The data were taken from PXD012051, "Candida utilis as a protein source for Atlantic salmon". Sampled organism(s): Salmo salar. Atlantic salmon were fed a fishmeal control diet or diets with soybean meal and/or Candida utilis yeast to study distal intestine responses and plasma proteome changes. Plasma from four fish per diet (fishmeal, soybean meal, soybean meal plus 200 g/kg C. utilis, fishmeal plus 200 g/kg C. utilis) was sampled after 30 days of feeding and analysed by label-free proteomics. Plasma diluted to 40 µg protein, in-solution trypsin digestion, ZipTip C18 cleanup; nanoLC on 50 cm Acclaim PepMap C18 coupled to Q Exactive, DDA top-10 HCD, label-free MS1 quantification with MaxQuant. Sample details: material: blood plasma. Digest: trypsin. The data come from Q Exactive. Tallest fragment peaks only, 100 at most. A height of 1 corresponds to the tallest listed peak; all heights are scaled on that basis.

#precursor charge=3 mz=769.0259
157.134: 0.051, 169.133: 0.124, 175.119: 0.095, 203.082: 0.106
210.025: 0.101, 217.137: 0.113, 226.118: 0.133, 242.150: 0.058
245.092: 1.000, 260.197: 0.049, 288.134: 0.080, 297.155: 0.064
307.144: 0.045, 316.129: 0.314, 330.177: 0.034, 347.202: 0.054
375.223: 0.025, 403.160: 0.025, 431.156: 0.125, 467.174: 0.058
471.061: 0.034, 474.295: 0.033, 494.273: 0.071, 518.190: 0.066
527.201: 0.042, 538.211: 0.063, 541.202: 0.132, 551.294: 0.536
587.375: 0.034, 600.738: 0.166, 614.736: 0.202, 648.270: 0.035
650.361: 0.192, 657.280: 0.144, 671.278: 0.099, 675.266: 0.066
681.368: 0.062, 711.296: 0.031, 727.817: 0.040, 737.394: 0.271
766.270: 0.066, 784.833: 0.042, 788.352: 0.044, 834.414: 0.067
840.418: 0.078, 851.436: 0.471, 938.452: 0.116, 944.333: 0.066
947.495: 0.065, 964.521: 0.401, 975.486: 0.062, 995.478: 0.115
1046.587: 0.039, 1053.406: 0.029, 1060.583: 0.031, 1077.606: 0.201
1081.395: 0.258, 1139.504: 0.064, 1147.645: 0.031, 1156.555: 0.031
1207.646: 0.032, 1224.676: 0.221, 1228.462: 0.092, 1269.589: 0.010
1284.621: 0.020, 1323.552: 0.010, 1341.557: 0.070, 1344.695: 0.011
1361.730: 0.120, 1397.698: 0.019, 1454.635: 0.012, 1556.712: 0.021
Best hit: FN(-17.03)ADSDSSHHFILNSVGFATR (prob. 0.75)
Neutral mass: 2304.056 Da
Peak labels: 175.119 is y1, 245.092 is b2, 288.134 is a3, 316.129 is b3, 330.177 is y3-NH3, 347.202 is y3, 403.160 is a4, 431.156 is b4, 494.273 is y4, 518.190 is b5, 541.202 is b10^2+, 551.294 is y5, 614.736 is b11^2+, 650.361 is y6, 671.278 is b12^2+, 681.368 is y12^2+, 727.817 is b13^2+, 737.394 is y7, 834.414 is y8-NH3, 851.436 is y8, 944.333 is b9, 947.495 is y9-NH3, 964.521 is y9, 995.478 is y18^2+, 1053.406 is a10, 1060.583 is y10-NH3, 1077.606 is y10, 1081.395 is b10, 1207.646 is y11-NH3, 1224.676 is y11, 1228.462 is b11, 1341.557 is b12, 1344.695 is y12-NH3, 1361.730 is y12, 1454.635 is b13